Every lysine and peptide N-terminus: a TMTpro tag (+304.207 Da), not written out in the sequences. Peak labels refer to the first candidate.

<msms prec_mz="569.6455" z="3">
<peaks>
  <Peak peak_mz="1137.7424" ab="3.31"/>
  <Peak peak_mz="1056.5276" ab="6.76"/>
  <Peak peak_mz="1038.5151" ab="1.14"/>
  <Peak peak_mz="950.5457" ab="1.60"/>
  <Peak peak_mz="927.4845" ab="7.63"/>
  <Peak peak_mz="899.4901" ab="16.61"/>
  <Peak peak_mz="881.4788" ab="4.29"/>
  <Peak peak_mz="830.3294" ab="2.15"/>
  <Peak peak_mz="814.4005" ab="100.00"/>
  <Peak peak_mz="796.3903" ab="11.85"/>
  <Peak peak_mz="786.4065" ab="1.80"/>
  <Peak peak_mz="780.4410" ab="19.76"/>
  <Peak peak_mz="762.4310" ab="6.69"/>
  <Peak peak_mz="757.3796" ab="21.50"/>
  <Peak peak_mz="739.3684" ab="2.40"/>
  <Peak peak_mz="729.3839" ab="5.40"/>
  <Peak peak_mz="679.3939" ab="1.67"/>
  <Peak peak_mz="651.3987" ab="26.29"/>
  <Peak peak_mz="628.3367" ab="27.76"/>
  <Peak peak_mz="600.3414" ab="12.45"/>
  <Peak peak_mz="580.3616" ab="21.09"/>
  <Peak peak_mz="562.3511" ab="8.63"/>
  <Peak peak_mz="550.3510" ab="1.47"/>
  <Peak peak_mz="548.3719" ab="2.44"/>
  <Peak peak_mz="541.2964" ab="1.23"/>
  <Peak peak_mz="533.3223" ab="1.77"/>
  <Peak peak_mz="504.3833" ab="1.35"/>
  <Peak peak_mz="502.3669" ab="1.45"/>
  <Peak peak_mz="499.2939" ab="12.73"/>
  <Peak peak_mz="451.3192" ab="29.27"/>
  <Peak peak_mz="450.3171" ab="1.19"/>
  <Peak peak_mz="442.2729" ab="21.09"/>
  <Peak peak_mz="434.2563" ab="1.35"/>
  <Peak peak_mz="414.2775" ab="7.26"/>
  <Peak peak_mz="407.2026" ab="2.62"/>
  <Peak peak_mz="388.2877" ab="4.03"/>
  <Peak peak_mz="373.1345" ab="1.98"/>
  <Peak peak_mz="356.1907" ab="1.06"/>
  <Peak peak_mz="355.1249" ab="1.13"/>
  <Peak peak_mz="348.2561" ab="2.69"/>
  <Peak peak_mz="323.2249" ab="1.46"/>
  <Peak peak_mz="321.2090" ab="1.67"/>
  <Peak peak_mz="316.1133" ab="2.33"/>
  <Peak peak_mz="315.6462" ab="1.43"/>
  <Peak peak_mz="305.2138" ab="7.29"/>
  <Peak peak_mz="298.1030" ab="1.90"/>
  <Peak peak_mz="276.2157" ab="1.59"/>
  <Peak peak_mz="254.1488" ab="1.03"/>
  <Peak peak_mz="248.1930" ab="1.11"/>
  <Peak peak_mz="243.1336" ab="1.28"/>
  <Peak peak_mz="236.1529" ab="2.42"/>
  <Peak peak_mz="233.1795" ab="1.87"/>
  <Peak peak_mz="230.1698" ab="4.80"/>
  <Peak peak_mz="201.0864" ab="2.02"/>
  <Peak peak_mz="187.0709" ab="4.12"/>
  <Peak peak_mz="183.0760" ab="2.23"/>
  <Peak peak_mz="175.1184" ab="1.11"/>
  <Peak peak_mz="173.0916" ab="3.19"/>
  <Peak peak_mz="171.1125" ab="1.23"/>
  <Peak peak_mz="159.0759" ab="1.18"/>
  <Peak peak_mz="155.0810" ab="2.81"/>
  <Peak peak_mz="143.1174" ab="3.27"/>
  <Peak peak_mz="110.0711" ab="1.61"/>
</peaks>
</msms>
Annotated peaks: 451.3192 -> y1 +K, 580.3616 -> y2 +E, 651.3987 -> y3 +A, 780.4410 -> y4 +E, 950.5457 -> y6 +GI, 442.2729 -> b1 +H, 499.2939 -> b2 +G, 628.3367 -> b3 +E, 757.3796 -> b4 +E, 814.4005 -> b5 +G, 927.4845 -> b6 +I, 1056.5276 -> b7 +E, 562.3511 -> y2-H2O, 762.4310 -> y4-H2O, 739.3684 -> b4-H2O, 796.3903 -> b5-H2O, 1038.5151 -> b7-H2O, 414.2775 -> a1, 600.3414 -> a3, 729.3839 -> a4, 786.4065 -> a5, 899.4901 -> a6, 143.1174 -> internal GI-CO, 159.0759 -> internal GE-CO, 171.1125 -> internal GI, 173.0916 -> internal EA-CO, 183.0760 -> internal EA-H2O, 187.0709 -> internal GE, 201.0864 -> internal EA, 243.1336 -> internal IE, 298.1030 -> internal GEE-H2O, 316.1133 -> internal GEE, 373.1345 -> internal GEEG, 110.0711 -> imm. H, 305.2138 -> tag ion
Candidates:
  HGEEGIEAEK (confidence 99%)
Molecular formula: C61[13C]14H121N15[15N]4O25 | Calculated monoisotopic mass: 1705.9132 Da | Cleavages seen: 9 of 9 | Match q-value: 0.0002 | From protein: Damage-control phosphatase ARMT1 (Armt1, A6H630) | Residues: 47-56 | Precursor neutral mass: 1705.915 Da

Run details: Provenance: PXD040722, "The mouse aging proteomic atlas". This sample is of Mus musculus origin. Sample conditions: strain: C57BL/6J; genotype: wild type; mixed in run: ages 6, 15, 24 and 30 months. Digest: trypsin. Instrument used: Orbitrap Fusion Lumos.